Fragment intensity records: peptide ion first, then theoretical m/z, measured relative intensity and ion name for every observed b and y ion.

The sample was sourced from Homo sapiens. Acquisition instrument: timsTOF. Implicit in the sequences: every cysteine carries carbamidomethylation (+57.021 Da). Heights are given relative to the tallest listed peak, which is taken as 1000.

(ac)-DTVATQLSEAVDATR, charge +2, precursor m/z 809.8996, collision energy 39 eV
429.198 625 = b4
462.231 1000 = y4
530.246 292 = b5
561.299 465 = y5
632.336 493 = y6
761.379 382 = y7
771.388 986 = b7
848.411 299 = y8
961.495 292 = y9
1058.500 465 = b10
1089.553 347 = y10
1190.601 451 = y11
1261.638 347 = y12

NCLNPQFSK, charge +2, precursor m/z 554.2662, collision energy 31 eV
234.145 137 = y2
275.081 202 = b2
381.213 156 = y3
388.165 361 = b3
502.208 137 = b4
509.272 117 = y4
606.325 1000 = y5
720.367 311 = y6
833.452 391 = y7
874.388 57 = b7
961.420 121 = b8
993.482 103 = y8

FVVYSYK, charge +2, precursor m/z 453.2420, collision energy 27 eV
247.144 179 = b2
310.176 197 = y2
346.213 60 = b3
397.208 234 = y3
509.276 79 = b4
560.271 440 = y4
659.340 1000 = y5
758.408 122 = y6
759.371 42 = b6

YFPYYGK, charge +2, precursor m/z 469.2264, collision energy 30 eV
204.134 389 = y2
311.139 426 = b2
367.198 1000 = y3
408.192 292 = b3
530.261 674 = y4
571.255 304 = b4
627.314 700 = y5
734.318 219 = b5
774.382 170 = y6

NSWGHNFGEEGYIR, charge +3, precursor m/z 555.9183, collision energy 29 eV
288.203 218 = y2
388.162 176 = b3
445.183 161 = b4
451.266 239 = y3
508.288 977 = y4
579.734 125 = b10++
582.242 99 = b5
608.244 128 = b11++
611.286 100 = y10++
637.330 1000 = y5
639.797 166 = y11++
696.285 55 = b6
732.836 345 = y12++
766.373 224 = y6
776.352 155 = y13++
823.394 714 = y7
843.353 82 = b7
900.375 147 = b8
970.463 168 = y8
1029.417 69 = b9
1084.506 345 = y9
1158.460 96 = b10
1215.481 137 = b11
1221.565 158 = y10
1278.586 70 = y11

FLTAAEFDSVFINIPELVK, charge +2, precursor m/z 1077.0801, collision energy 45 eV
261.160 433 = b2
362.207 441 = b3
433.245 921 = b4
504.282 236 = b5
585.361 756 = y5
633.324 1000 = b6
698.445 771 = y6
780.393 228 = b7
812.488 402 = y7
895.420 543 = b8
925.572 677 = y8
982.452 543 = b9
1072.640 606 = y9
1171.708 291 = y10
1228.589 315 = b11
1258.741 756 = y11
1341.672 606 = b12
1373.767 472 = y12
1520.836 433 = y13
1568.800 331 = b14

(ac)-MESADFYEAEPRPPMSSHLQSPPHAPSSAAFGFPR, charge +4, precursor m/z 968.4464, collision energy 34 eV
303.101 508 = b2
390.133 602 = b3
461.170 881 = b4
518.764 848 = y10++
554.283 932 = y11++
576.197 704 = b5
623.330 1000 = y5
694.367 313 = y6
719.865 466 = y14++
723.265 687 = b6
765.404 652 = y7
852.436 322 = y8
883.952 542 = y17++
886.329 237 = b7
1015.371 254 = b8
1036.521 585 = y10
1039.514 568 = y20++
1173.512 669 = b20++
1418.129 695 = b25++

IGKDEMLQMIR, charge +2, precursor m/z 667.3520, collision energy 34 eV
288.203 252 = y2
299.208 313 = b3
414.235 1000 = b4
419.243 541 = y3
543.277 444 = b5
547.302 434 = y4
660.386 858 = y5
674.318 424 = b6
787.402 242 = b7
791.427 561 = y6
915.460 338 = b8
920.469 490 = y7
1035.496 727 = y8
1046.501 399 = b9
1159.585 369 = b10
1163.591 177 = y9
1220.613 571 = y10

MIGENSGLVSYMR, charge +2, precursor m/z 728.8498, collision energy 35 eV
469.223 675 = y3
556.255 393 = y4
632.271 658 = b6
655.323 752 = y5
768.407 556 = y6
825.429 701 = y7
912.461 513 = y8
988.477 444 = b10
1026.504 1000 = y9
1155.546 342 = y10
1212.568 539 = y11

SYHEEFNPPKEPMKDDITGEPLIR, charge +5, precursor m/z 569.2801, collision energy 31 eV
249.674 173 = y4++
288.203 76 = y2
388.162 104 = b3
397.161 101 = b6++
401.287 194 = y3
454.183 131 = b7++
498.340 1000 = y4
517.204 78 = b4
627.382 131 = y5
646.247 175 = b5
679.804 129 = b11++
684.404 50 = y6
694.366 76 = y12++
728.331 134 = b12++
785.452 91 = y7
793.315 60 = b6
793.851 58 = b13++
807.414 113 = y14++
857.898 209 = b14++
871.461 49 = y15++
907.358 194 = b7
915.412 99 = b15++
1004.411 63 = b8
1108.502 76 = b19++
1128.589 66 = y10
1358.601 68 = b11

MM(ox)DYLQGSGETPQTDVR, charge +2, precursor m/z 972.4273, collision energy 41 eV
279.083 524 = b2
389.214 677 = y3
394.110 919 = b3
490.262 597 = y4
557.173 943 = b4
670.258 661 = b5
715.373 637 = y6
798.316 1000 = b6
816.421 653 = y7
855.338 371 = b7
942.370 548 = b8
945.464 266 = y8
1002.485 411 = y9
1146.539 282 = y11
1229.481 605 = b11
1274.597 452 = y12
1387.681 202 = y13
1454.593 395 = b13

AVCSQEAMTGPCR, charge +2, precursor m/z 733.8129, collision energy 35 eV
331.143 585 = b3
418.175 528 = b4
432.202 616 = y3
489.224 710 = y4
546.234 773 = b5
590.271 918 = y5
675.277 434 = b6
721.312 623 = y6
746.314 723 = b7
792.349 1000 = y7
877.354 453 = b8
921.392 698 = y8
978.402 396 = b9
1035.423 258 = b10
1049.450 308 = y9
1136.482 648 = y10
1296.513 591 = y11

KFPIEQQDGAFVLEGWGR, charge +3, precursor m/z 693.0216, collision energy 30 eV
418.220 713 = y3
475.241 815 = y4
482.256 833 = y8++
522.261 731 = b9++
604.284 806 = y5
631.314 426 = b11++
680.848 1000 = b12++
717.368 1000 = y6
816.436 954 = y7
963.505 537 = y8
1091.563 556 = y10
1114.553 287 = b10
1360.690 519 = b12